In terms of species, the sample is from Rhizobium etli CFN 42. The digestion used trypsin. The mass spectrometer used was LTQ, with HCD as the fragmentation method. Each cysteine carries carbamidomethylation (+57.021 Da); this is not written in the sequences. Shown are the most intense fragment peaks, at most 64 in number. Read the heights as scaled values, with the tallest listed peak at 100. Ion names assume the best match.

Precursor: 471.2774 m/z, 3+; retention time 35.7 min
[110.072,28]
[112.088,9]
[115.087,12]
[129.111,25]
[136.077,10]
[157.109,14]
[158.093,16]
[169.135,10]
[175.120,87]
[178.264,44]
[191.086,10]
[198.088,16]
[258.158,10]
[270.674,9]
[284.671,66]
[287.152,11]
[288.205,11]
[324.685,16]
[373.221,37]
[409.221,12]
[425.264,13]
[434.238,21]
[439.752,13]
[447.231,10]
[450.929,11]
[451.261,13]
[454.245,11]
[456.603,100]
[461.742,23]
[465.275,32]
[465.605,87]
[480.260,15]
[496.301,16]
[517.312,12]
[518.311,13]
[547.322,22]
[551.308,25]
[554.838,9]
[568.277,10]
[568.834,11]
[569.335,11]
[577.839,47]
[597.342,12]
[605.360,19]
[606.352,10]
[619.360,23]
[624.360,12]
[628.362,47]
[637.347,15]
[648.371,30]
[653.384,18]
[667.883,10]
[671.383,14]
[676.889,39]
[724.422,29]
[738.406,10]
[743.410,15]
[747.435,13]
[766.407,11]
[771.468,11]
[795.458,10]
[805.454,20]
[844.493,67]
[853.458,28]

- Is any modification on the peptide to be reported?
  No.

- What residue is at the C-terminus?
  That is arginine (R).

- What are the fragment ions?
  y1 175.120 | y4 434.238 | y5 547.322 | y6 648.371 | y7 747.435 | y8 844.493 | y11²⁺ 577.839 | y12²⁺ 628.362 | b2 258.158 | b5²⁺ 284.671 | b10²⁺ 518.311 | b11²⁺ 568.834 | b12²⁺ 619.360 | y1-H2O 157.109 | y1-NH3 158.093 | b5-NH3 551.308 | prec-H2O³⁺ 465.275 | prec-NH3³⁺ 465.605 | internal PVTLGT 569.335 | immonium R-NH3 112.088

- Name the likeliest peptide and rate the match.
  RTPGRPVTLGTTR
ID confidence: 0.99
Other candidates: n/a

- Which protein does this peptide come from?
  Transcriptional regulator protein (RHE_CH01822, Q2K971), residues 95 to 107.

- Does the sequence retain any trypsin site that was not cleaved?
  After R1; 1 in total.